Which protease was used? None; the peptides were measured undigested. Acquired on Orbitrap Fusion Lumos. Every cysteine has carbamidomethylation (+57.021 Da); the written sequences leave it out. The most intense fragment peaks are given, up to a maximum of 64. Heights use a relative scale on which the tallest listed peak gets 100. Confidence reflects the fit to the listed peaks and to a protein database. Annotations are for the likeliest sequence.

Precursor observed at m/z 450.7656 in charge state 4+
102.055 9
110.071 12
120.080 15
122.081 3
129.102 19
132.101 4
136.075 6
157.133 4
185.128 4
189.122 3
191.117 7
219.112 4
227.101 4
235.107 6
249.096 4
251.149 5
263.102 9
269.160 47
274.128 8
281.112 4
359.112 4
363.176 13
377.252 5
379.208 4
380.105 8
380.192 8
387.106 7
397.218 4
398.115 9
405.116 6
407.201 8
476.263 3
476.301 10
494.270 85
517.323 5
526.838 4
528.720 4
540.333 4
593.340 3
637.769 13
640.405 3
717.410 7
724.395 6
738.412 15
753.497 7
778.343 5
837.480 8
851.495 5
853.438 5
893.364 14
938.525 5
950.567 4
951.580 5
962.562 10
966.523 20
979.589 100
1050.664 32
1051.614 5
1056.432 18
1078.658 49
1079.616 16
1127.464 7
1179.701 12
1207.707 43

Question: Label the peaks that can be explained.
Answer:
102.055	Imm-E
110.071	Imm-H
132.101	y1
227.101	int(PE)
251.149	y2-H2O
269.160	y2
363.176	int(PQH)
377.252	b6++
379.208	y3-H2O
380.192	y3-NH3
397.218	y3
476.263	y4-H2O
494.270	y4
593.340	y5
640.405	b5
753.497	b6
962.562	b8-NH3
979.589	b8
1050.664	a9
1078.658	b9
1179.701	a10
1207.707	b10

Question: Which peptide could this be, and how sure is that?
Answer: KLLERLPEVEVPQHL (99%)

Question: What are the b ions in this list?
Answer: b5, b6, b8, b9 and b10.